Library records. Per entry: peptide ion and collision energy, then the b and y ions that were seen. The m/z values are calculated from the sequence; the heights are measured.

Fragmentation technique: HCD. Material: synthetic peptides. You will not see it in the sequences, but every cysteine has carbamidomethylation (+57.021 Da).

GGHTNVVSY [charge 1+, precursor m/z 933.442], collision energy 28
252.109 19 b(3)+
353.157 27 b(4)+
368.182 2 y(3)+
467.200 32 b(5)+
566.268 100 b(6)+
665.337 65 b(7)+
752.369 23 b(8)+
819.400 6 y(7)+

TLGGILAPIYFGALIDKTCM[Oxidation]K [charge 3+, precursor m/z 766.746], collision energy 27
215.139 61 b(2)+
272.160 10 b(3)+
294.148 2 y(2)+
329.182 29 b(4)+
342.164 1 y(5)++
442.266 22 b(5)+
454.179 2 y(3)+
555.350 6 b(6)+
626.387 4 b(7)+
650.325 2 y(11)++
683.321 6 y(5)+
731.857 7 y(12)++
788.399 1 y(13)++
798.348 6 y(6)+
836.925 100 y(14)++
872.444 64 y(15)++
911.432 5 y(7)+
928.986 91 y(16)++
985.528 8 y(17)++
1014.039 10 y(18)++
1024.517 4 y(8)+
1042.550 99 y(19)++
1095.554 2 y(9)+
1152.575 9 y(10)+
1299.644 6 y(11)+
1462.707 4 y(12)+
1672.844 9 y(14)+
1743.881 1 y(15)+

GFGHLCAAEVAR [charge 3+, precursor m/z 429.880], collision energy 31
175.119 40 y(1)+
205.097 6 b(2)+
246.156 34 y(2)+
336.650 3 b(6)++
345.224 67 y(3)+
372.168 2 b(7)++
399.178 7 b(4)+
474.267 100 y(4)+
512.262 11 b(5)+
513.761 5 y(9)++
542.272 13 y(10)++
545.304 54 y(5)+
616.341 26 y(6)+
672.292 14 b(6)+
743.329 20 b(7)+
776.372 28 y(7)+
814.366 7 b(8)+
889.456 31 y(8)+
943.409 3 b(9)+